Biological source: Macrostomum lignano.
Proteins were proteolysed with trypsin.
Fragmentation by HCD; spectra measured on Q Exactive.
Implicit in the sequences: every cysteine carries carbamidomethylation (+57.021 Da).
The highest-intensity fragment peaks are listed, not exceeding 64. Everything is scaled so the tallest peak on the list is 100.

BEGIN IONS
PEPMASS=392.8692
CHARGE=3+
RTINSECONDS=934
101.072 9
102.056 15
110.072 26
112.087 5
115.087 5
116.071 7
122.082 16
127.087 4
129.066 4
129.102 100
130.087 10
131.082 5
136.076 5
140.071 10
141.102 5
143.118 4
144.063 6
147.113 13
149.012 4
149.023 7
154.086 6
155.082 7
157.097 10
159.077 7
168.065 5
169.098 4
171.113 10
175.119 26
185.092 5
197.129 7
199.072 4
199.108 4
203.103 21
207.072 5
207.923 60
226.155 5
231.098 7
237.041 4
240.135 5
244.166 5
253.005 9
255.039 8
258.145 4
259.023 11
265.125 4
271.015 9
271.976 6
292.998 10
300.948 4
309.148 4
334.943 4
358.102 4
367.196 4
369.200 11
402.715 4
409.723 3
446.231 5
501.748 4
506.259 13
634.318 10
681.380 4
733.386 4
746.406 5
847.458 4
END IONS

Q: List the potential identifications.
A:
#1 GVESAVQHGHR	almost certain

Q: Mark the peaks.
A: 175.119 (y1); 369.200 (y3); 506.259 (y4); 634.318 (y5); 733.386 (y6); 367.196 (y6^2); 402.715 (y7^2); 446.231 (y8^2); 157.097 (b2); 309.148 (y5-NH3^2); 129.102 (a2); 258.145 (a3); 101.072 (immonium Q); 102.056 (immonium E); 110.072 (immonium H); 112.087 (immonium R-NH3)

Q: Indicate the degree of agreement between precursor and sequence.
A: The calculated m/z comes out at 392.8671, for an error of +5.3 ppm.

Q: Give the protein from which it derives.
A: UspA domain-containing protein (BOX15_Mlig002466g5, A0A267FXM8), residues 72 to 82 (shared; other genes: 1).